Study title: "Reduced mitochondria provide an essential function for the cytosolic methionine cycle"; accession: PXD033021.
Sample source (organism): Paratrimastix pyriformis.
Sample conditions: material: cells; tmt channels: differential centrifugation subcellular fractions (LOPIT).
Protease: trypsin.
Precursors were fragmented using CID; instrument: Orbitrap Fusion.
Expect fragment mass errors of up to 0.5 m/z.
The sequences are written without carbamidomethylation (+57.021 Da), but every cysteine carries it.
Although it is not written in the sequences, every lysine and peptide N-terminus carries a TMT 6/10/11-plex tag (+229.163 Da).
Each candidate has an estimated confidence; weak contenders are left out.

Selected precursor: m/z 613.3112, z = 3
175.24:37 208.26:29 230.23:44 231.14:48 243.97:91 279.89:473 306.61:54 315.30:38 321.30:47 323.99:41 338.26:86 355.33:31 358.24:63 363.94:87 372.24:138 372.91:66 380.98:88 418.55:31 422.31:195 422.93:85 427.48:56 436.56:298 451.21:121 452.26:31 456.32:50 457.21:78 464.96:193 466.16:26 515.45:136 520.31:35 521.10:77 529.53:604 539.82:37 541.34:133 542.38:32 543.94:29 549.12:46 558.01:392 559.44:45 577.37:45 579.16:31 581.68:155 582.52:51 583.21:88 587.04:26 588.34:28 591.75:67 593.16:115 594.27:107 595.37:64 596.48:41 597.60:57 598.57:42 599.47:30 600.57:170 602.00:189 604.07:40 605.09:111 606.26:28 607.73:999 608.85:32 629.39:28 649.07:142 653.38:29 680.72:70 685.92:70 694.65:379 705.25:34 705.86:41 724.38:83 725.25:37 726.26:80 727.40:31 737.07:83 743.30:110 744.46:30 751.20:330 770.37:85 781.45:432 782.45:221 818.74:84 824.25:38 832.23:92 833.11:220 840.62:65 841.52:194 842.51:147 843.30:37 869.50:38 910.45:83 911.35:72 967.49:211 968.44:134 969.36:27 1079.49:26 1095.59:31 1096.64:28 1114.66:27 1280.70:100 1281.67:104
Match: RGDANQGEGICLYR
Certainty: 99%
Modifications: only the fixed ones
Calculated mass: 1836.9104 Da
Backbone bonds with an ion: 10 of 13
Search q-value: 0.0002
Taxon: Paratrimastix pyriformis
Stretches of unproven order: R1-D3, I10-C11
Assigned peaks: 175.24 -> y(1), 279.89 -> b(3) 2+, 338.26 -> y(2), 358.24 -> a(1), 372.24 -> b(5) 2+, 436.56 -> b(6) 2+, 451.21 -> y(3), 452.26 -> y(3) iso1, 464.96 -> b(7) 2+, 529.53 -> b(8) 2+, 541.34 -> b(3)-NH3, 542.38 -> b(3)-NH3 iso1, 558.01 -> b(9) 2+, 605.09 -> y(10) 2+ or b(10)-H2O 2+, 607.73 -> precursor-H2O 3+, 629.39 -> b(4), 694.65 -> b(11) 2+, 724.38 -> y(5), 725.25 -> y(5) iso1, 743.30 -> b(5), 744.46 -> b(5) iso1, 751.20 -> b(12) 2+, 781.45 -> y(6), 782.45 -> y(6) iso1, 832.23 -> b(13) 2+, 910.45 -> y(7), 967.49 -> y(8), 968.44 -> y(8) iso1, 1095.59 -> y(9), 1114.66 -> b(9), 1280.70 -> y(11)